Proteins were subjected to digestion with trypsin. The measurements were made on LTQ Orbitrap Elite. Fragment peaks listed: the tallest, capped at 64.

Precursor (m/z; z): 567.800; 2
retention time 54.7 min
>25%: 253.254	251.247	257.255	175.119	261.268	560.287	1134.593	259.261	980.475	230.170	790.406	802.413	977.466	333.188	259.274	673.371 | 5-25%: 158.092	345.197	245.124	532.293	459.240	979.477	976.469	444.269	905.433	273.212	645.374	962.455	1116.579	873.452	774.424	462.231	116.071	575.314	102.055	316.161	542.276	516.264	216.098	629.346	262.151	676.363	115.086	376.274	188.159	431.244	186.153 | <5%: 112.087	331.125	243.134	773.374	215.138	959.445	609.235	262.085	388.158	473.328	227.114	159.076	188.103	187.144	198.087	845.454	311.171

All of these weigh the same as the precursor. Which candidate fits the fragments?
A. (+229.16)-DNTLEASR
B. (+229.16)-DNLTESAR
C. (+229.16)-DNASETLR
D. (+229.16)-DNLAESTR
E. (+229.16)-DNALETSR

A

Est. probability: 99%
Interpreted peaks:
- imm E, 102.055
- imm R-NH3, 112.087
- y1-NH3, 158.092
- y1, 175.119
- tag ion, 230.170
- y2-NH3, 245.124
- y2, 262.151
- y3-NH3, 316.161
- y3, 333.188
- b1, 345.197
- a2, 431.244
- b2, 459.240
- y4, 462.231
- a3, 532.293
- b3-H2O, 542.276
- b3, 560.287
- y5, 575.314
- a4, 645.374
- b4, 673.371
- y6, 676.363
- y7-NH3, 773.374
- a5, 774.424
- y7, 790.406
- b5, 802.413
- a6, 845.454
- b6, 873.452
- precursor, 1134.593